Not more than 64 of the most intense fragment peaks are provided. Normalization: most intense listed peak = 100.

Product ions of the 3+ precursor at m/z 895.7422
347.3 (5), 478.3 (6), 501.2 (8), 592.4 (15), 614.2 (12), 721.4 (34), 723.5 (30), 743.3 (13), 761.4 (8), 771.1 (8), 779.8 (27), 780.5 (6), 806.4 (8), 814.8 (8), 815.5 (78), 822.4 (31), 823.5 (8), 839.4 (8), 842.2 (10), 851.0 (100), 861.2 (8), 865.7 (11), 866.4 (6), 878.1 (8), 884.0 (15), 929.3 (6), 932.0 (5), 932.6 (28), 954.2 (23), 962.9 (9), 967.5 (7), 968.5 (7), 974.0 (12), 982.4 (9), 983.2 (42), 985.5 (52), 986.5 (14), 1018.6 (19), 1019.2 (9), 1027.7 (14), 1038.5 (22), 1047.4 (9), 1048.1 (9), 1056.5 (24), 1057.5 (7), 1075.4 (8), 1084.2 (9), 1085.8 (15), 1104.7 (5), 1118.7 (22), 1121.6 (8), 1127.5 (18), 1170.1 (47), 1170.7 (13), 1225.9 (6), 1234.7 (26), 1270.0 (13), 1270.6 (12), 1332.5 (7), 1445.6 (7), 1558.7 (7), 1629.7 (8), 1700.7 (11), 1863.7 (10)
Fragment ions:
347.3,y_3
478.3,y_4
592.4,y_5
721.4,y_6
822.4,y_7
985.5,y_8
1056.5,y_9
1127.5,y_10
962.9,y_18++
1027.7,y_19++
1084.2,y_20++
761.4,b_6
1332.5,b_12
1445.6,b_13
723.5,b_13++
1558.7,b_14
779.8,b_14++
1629.7,b_15
815.5,b_15++
1700.7,b_16
851.0,b_16++
932.6,b_17++
983.2,b_18++
1104.7,b_20++
1170.1,b_21++
1234.7,b_22++
967.5,y_8-H2O
968.5,y_8-NH3
861.2,y_16-H2O++
954.2,y_18-H2O++
1018.6,y_19-H2O++
501.2,b_4-H2O
743.3,b_6-H2O
771.1,b_14-H2O++
974.0,b_18-H2O++
1038.5,y_9-H2O or b_19-H2O++
1047.4,b_19++ or a_10
823.5,y_7 M+1
986.5,y_8 M+1
Best match: EPEYLEGEGAEQILAAYTENMEAK
Reliability: 99%
PTMs: none
Molecular formula: C116H177N27O44S
Calculated monoisotopic mass: 2684.2163 Da
Error: -4.3 ppm
Backbone bonds with an ion: 14 of 23
Observed mass: 2684.205 Da

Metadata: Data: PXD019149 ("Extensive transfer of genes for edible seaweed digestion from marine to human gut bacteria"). Sample organism: Bacteroides thetaiotaomicron. Digest: trypsin. The mass spectrometer used was LTQ Orbitrap Classic, with CID as the fragmentation method. Fragment tolerance: 0.5 m/z.